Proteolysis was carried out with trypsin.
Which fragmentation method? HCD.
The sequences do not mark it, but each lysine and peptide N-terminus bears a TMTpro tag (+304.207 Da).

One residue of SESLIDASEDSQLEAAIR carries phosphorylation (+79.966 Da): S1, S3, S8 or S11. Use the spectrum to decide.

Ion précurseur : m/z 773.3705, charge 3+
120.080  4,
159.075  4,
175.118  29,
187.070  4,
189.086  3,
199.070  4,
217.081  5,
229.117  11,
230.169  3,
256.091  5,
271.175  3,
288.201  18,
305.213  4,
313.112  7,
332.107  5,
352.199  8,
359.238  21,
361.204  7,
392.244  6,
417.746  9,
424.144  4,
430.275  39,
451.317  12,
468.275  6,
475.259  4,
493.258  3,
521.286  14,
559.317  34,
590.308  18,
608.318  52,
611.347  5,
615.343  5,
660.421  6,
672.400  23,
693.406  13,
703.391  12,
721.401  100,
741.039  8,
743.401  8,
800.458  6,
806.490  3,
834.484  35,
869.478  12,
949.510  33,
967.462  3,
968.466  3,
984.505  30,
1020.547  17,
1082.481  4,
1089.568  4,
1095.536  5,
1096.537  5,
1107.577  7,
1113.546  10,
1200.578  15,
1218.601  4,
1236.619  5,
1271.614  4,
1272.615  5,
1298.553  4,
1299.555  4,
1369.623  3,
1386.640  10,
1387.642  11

Ion evidence (y9+ at 1082.481, b8+ at 1107.577 and b9+ at 1236.619) fits S11, not S8. A fit to b3+ at 608.318, b4+ at 721.401 and b5+ at 834.484 is obtained with S11 and not with S3. Putting the modification on S11 matches b3+ at 608.318, b4+ at 721.401 and b5+ at 834.484; putting it on S1 does not. The modification sits at S11, so the peptide is SESLIDASEDS[Phospho]QLEAAIR.

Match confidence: 0.99
Annotated peaks: 159.075 -> int AS; 175.118 -> y1+; 187.070 -> int DA; 189.086 -> int ES-CO; 199.070 -> int ES-H2O; 217.081 -> int ES; 229.117 -> int ID; 271.175 -> y2-NH3+; 288.201 -> y2+; 305.213 -> cleaved tag; 332.107 -> int SED; 359.238 -> y3+; 392.244 -> b1+; 430.275 -> y4+; 521.286 -> b2+; 559.317 -> y5+; 590.308 -> b3-H2O+; 608.318 -> b3+; 672.400 -> y6+; 693.406 -> a4+; 703.391 -> b4-H2O+; 721.401 -> b4+; 800.458 -> y7+; 806.490 -> a5+; 834.484 -> b5+; 869.478 -> y8-H3PO4+; 949.510 -> b6+; 967.462 -> y8+; 968.466 -> y8+ isotope; 984.505 -> y9-H3PO4+; 1020.547 -> b7+; 1082.481 -> y9+; 1089.568 -> b8-H2O+; 1107.577 -> b8+; 1113.546 -> y10-H3PO4+; 1200.578 -> y11-H3PO4+; 1218.601 -> b9-H2O+; 1236.619 -> b9+; 1271.614 -> y12-H3PO4+; 1272.615 -> y12-H3PO4+ isotope; 1298.553 -> y11+; 1299.555 -> y11+ isotope; 1386.640 -> y13-H3PO4+; 1387.642 -> y13-H3PO4+ isotope